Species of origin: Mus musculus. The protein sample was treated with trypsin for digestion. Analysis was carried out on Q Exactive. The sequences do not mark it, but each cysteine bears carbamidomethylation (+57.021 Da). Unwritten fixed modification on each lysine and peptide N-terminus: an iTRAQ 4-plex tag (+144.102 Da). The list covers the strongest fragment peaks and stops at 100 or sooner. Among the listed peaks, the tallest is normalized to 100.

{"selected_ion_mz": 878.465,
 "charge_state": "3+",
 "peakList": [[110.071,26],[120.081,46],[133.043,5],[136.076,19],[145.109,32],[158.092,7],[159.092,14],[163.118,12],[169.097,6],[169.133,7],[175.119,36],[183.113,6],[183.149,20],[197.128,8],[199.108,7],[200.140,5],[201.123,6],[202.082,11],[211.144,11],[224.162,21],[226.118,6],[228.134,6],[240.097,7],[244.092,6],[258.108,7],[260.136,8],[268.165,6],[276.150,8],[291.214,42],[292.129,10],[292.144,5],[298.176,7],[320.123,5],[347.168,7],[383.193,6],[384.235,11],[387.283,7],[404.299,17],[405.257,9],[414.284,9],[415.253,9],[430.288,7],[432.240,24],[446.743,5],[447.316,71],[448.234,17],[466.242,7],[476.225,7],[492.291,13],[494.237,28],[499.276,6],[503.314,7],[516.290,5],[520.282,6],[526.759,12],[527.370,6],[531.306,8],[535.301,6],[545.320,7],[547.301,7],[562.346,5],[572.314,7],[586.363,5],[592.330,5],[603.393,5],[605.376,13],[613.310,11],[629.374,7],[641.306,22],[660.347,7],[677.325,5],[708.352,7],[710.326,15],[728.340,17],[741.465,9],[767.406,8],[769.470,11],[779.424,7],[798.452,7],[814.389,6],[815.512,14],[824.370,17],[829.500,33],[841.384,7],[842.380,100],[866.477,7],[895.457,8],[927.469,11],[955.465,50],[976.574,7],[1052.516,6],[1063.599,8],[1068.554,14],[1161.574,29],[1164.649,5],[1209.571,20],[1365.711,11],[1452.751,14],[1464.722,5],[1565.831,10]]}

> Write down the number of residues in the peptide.
22 amino acid residues.

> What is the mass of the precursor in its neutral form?
2632.373 Da [(m/z − 1.00728) × 3].

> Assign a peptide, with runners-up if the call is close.
1) N(+0.98)SFFSNIILSGGSTSFPGLDKR - confident, 99%

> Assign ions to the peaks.
y1	175.12
y2	447.32
y2^2	224.16
y3	562.35
y6	829.50
y6^2	415.25
y7	976.57
y8	1063.60
y9	1164.65
y12	1365.71
y13	1452.75
y14	1565.83
b1	260.14
b2	347.17
b3	494.24
b4	641.31
b5	728.34
b6	842.38
b7	955.47
b8	1068.55
y1-NH3	158.09
y2-NH3	430.29
y3-NH3	545.32
b3-H2O	476.23
b5-H2O	710.33
b6-H2O	824.37
a3	466.24
a4	613.31
a6	814.39
a7	927.47
int LS-H2O	183.11
int NI-CO	200.14
int LS	201.12
int SN	202.08
int NI	228.13
int PGL	268.17
int PGLD	383.19
F immonium	120.08
whole tag	145.11

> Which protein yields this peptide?
Actin-related protein T3 (Actrt3, Q8BXF8), residues 285 to 306.

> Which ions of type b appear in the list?
b1, b2, b3, b4, b5, b6, b7 and b8.

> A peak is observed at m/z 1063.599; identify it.
That peak, m/z 1063.599, is y8: the last 8 residues (SFPGLDKR), charge 1+.